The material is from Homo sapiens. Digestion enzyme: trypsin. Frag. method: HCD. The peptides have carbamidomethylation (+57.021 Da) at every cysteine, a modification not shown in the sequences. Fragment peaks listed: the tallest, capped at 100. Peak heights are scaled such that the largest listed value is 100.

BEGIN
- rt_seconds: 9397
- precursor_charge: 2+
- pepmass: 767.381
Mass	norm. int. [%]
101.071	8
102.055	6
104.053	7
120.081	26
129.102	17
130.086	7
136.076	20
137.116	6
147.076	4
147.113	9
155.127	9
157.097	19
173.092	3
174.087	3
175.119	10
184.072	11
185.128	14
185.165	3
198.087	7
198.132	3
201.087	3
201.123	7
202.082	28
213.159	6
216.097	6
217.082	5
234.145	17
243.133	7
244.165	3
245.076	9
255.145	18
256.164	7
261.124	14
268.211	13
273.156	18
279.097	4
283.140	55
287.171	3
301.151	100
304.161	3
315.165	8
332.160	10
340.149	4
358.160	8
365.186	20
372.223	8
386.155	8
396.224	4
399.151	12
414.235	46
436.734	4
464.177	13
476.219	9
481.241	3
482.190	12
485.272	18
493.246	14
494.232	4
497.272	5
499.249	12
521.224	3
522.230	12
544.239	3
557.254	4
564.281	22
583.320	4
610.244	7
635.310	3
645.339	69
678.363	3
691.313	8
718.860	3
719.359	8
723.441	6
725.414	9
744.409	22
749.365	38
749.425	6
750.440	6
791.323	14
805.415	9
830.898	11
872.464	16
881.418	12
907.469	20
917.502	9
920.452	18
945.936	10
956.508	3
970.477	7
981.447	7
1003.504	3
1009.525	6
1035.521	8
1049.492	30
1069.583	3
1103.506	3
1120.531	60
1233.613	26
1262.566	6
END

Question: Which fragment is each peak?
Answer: 147.113 [y1+ +K], 234.145 [y2+ +S], 365.186 [y3+ +M], 493.246 [y4+ +Q], 564.281 [y5+ +A], 920.452 [y8+ +DQL], 1049.492 [y9+ +E], 1120.531 [y10+ +A], 1233.613 [y11+ +L], 202.082 [b2+ +[+43.0058]-GT], 301.151 [b3+ +V], 414.235 [b4+ +L], 485.272 [b5+ +A], 970.477 [b9+], 129.102 [y1-H2O+], 130.086 [y1-NH3+], 476.219 [y4-NH3+], 1103.506 [y10-NH3+], 184.072 [b2-H2O+], 283.140 [b3-H2O+], 396.224 [b4-H2O+], 174.087 [a2+], 273.156 [a3+], 173.092 [int(AE-CO)], 185.128 [int(LA)], 185.165 [int(VL-CO)], 201.087 [int(AE)], 201.123 [int(TV)], 213.159 [int(VL)], 217.082 [int(ED-CO)], 245.076 [int(ED)], 101.071 [immonium Q], 102.055 [immonium E], 104.053 [immonium M]

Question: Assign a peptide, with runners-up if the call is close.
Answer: [+43.0058]-GTVLAEDQLAQMSK, very strong